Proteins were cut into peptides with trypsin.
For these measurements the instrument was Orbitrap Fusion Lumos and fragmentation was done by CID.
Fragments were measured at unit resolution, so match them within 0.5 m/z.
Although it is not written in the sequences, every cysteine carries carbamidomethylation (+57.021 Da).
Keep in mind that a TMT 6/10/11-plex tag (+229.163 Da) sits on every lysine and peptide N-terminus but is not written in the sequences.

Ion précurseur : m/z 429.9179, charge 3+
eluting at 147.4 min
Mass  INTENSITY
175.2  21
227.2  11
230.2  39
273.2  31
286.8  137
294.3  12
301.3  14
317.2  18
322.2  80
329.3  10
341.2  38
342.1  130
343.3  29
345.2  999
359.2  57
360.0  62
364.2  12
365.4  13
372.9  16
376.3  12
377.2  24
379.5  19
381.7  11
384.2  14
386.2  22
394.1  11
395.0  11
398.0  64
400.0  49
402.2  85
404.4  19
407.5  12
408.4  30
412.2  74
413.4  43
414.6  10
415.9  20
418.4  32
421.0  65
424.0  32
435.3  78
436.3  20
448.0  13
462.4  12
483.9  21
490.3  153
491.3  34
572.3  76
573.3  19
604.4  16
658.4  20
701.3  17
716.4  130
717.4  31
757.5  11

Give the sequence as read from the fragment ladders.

The 3+ precursor ion, m/z 429.9179, has neutral mass 1286.732 Da.

Reading the y ions from the C-terminus, with water plus a proton (19.018) as the start:
y1 175.2: +156.2 = R
y2 322.2: +147.0 = F
y3 435.3: +113.1 = L/I
y4 572.3: +137.0 = H
MH+ - last y ion: 715.4 = a mass that would fit E + K(+229.16), after taking off the terminal +229.16

b ladder, read from the N-terminal end, beginning with a proton (1.007):
b1 377.2: +376.2 = F with the terminal +229.16
b2 490.3: +113.1 = L/I
b4 716.4: +226.1 = a mass that would fit E + P, or L/I + L/I

That gives FL[226.1]HLFR; these steps do not settle the rest. Read L as L or I.

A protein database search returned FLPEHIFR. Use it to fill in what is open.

226.1 Da is PE, whose residues add up to 226.095.
The peptide's calculated mass is 1286.734 Da.

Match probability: 0.99
Annotated peaks: 175.2: y(1)+; 286.8: y(4)++; 322.2: y(2)+; 342.1: y(5)-H2O++; 377.2: b(1)+; 435.3: y(3)+; 436.3: y(3)+ isotope; 483.9: b(6)++; 490.3: b(2)+; 491.3: b(2)+ isotope; 572.3: y(4)+; 573.3: y(4)+ isotope; 716.4: b(4)+; 717.4: b(4)+ isotope